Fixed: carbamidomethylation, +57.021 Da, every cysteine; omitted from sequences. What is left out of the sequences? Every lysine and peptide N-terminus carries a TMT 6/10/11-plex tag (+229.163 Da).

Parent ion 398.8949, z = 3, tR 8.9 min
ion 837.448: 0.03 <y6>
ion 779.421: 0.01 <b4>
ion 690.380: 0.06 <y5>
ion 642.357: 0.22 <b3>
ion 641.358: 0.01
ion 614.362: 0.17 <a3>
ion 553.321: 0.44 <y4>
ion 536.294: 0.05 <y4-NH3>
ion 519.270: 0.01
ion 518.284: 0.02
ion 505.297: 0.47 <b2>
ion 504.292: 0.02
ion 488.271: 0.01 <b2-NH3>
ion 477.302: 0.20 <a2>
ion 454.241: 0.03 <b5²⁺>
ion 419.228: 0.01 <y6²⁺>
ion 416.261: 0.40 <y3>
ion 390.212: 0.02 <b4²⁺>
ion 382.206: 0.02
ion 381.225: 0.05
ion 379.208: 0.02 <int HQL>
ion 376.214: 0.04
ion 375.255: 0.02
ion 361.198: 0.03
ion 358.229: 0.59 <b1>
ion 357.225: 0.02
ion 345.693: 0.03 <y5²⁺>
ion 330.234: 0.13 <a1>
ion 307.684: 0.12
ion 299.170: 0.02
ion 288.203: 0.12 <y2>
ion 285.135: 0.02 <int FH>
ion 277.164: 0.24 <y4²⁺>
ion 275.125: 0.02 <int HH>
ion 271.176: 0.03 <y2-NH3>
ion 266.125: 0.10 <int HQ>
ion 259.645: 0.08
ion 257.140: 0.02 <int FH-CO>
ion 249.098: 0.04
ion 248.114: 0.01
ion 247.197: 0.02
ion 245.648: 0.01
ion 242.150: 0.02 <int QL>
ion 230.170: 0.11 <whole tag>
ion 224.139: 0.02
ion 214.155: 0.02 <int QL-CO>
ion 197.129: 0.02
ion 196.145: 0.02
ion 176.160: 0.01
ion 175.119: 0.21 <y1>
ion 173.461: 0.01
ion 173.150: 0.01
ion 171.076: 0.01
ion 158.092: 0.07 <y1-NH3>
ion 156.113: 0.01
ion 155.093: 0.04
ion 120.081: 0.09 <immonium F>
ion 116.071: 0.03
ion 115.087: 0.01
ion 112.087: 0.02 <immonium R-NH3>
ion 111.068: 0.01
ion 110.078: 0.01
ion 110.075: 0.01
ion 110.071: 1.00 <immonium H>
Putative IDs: {"QFHHQLR": 0.99}
PTMs: only the fixed ones; Chemical formula: C51[13C]4H84N17[15N]O12; Calculated mass: 1193.6621 Da; Mass error: +0.7 ppm; Intensity explained: 86%; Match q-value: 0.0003; Precursor neutral mass: 1193.663 Da; Residues whose order the peaks leave open: none

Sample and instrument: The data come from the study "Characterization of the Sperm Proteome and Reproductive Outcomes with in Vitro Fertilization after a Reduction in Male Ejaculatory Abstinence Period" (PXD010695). The specimen is from Homo sapiens. The sample: material: sperm from semen; clinical group: normal. Digestion of the proteins employed trypsin. Acquisition: HCD on Orbitrap Fusion.